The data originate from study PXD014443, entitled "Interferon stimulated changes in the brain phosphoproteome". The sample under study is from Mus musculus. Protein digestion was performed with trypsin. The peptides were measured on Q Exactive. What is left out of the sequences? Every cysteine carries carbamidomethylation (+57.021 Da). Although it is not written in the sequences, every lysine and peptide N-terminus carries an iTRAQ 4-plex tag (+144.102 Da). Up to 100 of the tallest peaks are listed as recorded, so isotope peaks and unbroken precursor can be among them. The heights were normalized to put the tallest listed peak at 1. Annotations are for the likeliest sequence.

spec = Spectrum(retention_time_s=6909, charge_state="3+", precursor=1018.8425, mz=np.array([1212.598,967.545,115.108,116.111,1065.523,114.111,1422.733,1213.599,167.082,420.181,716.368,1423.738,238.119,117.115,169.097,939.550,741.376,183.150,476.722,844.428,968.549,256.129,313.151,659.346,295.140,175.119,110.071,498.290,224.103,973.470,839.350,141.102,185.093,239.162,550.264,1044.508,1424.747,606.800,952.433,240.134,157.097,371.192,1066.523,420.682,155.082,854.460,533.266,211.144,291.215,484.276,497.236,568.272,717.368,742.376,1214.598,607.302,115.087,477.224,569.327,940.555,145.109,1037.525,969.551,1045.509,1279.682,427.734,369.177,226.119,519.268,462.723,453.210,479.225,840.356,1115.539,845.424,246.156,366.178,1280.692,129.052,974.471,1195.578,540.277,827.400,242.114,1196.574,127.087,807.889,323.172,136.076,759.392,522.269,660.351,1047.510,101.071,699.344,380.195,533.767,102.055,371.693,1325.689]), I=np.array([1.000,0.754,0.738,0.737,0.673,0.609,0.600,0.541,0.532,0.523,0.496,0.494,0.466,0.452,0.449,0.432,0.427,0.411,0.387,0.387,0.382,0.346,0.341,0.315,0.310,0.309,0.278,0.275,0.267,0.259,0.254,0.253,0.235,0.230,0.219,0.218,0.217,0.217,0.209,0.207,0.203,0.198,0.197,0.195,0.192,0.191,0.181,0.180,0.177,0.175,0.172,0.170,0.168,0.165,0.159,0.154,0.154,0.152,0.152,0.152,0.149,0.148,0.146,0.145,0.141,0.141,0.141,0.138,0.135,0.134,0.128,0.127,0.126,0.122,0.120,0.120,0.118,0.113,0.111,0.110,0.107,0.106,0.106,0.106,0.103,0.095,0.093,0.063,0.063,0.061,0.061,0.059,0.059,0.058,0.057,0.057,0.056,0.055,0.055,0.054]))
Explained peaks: 175.119 (y1 +R) | 246.156 (y2 +A) | 659.346 (y7) | 716.368 (y8 +G) | 844.428 (y9 +Q) | 973.470 (y10 +E) | 1044.508 (y11 +A) | 1115.539 (y12 +A) | 1212.598 (y13 +P) | 606.800 (y13^2) | 1325.689 (y14 +L) | 1422.733 (y15 +P) | 839.350 (b6) | 420.181 (b6^2) | 952.433 (b7 +L) | 476.722 (b7^2) | 1065.523 (b8 +L) | 533.266 (b8^2) | 699.344 (y8-NH3) | 827.400 (y9-NH3) | 1195.578 (y13-NH3) | 498.290 (b3-H3PO4) | 569.327 (b4-H3PO4) | 741.376 (b6-H3PO4) | 371.192 (b6-H3PO4^2) | 854.460 (b7-H3PO4) | 427.734 (b7-H3PO4^2) | 967.545 (b8-H3PO4) | 1047.510 (b8-H2O) | 484.276 (b8-H3PO4^2) | 1279.682 (b12-H3PO4) | 807.889 (b15-H2O^2) | 568.272 (a3) | 1037.525 (a8) | 127.087 (int(GP-CO)) | 141.102 (int(AP-CO)) | 155.082 (int(GP)) | 157.097 (int(PS-CO)) | 167.082 (int(PS-H2O)) | 169.097 (int(AP)) | 183.150 (int(LP-CO)) | 185.093 (int(PS)) | 211.144 (int(LP)) | 224.103 (int(GPS-H2O)) | 226.119 (int(AGP)) | 238.119 (int(PSA-H2O)) | 240.134 (int(PAA)) | 242.114 (int(GPS)) | 256.129 (int(PSA)) | 313.151 (int(PSAG)) | 369.177 (int(PAAE)) | 497.236 (int(PAAEQ)) | 101.071 (imm Q) | 102.055 (imm E) | 145.109 (tag ion) | 114.111 (reporter) | 115.108 (reporter) | 116.111 (reporter) | 117.115 (reporter) | 371.693 (b6-H3PO4^2 iso1) | 420.682 (b6^2 iso1) | 477.224 (b7^2 iso1) | 533.767 (b8^2 iso1) | 607.302 (y13^2 iso1) | 660.351 (y7 iso1) | 717.368 (y8 iso1) | 742.376 (b6-H3PO4 iso1) | 840.356 (b6 iso1) | 845.424 (y9 iso1) | 968.549 (b8-H3PO4 iso1) | 969.551 (b8-H3PO4 iso2) | 974.471 (y10 iso1) | 1045.509 (y11 iso1) | 1066.523 (b8 iso1) | 1196.574 (y13-NH3 iso1) | 1213.599 (y13 iso1) | 1214.598 (y13 iso2) | 1280.692 (b12-H3PO4 iso1) | 1423.738 (y15 iso1) | 1424.747 (y15 iso2)
Likeliest peptide: RQS[+79.9663]AGDLLPSAGPSAPLPAAEQGPGGTTAR
Estimated probability: 99%
Runners-up: none found
Modified residues: phosphorylation on S3
Calculated monoisotopic mass: 3053.5053 Da
Error: +0.1 ppm
Matched intensity: 87%
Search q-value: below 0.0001
Source protein: TBC1 domain family member 12 (Tbc1d12, Q6A039)
Protein positions: 203-232
Organism: Mus musculus